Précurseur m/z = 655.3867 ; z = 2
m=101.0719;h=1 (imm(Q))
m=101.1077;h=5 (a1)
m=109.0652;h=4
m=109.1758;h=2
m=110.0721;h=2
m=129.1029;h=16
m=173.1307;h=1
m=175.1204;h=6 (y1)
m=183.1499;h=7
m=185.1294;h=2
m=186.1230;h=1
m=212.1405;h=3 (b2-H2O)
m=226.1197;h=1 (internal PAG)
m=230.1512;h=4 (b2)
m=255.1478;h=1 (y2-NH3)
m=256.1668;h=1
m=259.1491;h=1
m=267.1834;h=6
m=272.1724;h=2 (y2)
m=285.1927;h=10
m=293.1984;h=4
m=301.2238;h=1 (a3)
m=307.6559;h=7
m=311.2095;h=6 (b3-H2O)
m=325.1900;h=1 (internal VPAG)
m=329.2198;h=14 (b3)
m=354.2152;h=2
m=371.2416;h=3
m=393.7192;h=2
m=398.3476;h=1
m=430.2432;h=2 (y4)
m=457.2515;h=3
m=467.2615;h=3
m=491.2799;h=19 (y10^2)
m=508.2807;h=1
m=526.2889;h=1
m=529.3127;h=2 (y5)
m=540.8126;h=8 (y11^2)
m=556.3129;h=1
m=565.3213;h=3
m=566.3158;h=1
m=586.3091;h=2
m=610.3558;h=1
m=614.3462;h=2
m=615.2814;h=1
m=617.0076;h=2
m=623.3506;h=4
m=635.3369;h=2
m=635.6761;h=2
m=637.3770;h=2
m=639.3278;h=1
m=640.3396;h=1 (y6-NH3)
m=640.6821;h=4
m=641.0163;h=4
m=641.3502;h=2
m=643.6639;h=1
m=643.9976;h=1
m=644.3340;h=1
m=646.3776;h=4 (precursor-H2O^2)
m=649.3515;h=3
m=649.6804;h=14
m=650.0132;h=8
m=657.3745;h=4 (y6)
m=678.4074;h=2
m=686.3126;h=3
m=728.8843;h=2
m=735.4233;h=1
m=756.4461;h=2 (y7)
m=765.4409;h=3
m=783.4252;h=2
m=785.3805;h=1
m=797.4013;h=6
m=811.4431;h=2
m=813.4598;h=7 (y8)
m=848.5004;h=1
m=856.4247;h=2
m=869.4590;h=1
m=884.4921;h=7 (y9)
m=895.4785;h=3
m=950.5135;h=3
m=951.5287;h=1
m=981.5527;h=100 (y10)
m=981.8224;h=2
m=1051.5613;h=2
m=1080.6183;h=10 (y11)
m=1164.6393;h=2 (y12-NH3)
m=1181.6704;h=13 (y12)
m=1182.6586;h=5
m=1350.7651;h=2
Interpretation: KTVPAGVQVSAPR
Confidence in the match: near certain, 99%
Mods: none; Elemental formula: C57H100N18O17; Precursor error: +5.7 ppm; Explained intensity: 55%; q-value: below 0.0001; Species: Acididesulfobacillus acetoxydans; Measured neutral mass: 1308.759 Da; Order not fixed by the main ion series: S10-A11
Probably mixed in: ARDRDTVVTGQSLGHPVR/3 at m/z 655.35, with 371.2416 y3; 565.3213 y5; 678.4074 y6; 765.4409 y7

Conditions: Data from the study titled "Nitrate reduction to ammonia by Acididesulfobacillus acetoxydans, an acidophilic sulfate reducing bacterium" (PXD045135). The sample was prepared from Acididesulfobacillus acetoxydans. The sample: strain: DSM 29876; material: cells; medium: anoxic basal medium with glycerol and yeast extract; time: mid-exponential phase; treatment: sulfate as electron acceptor (20 mM sulfate). Cleaved with trypsin. Peptides were fragmented with HCD and the spectra were recorded on Orbitrap Exploris 480.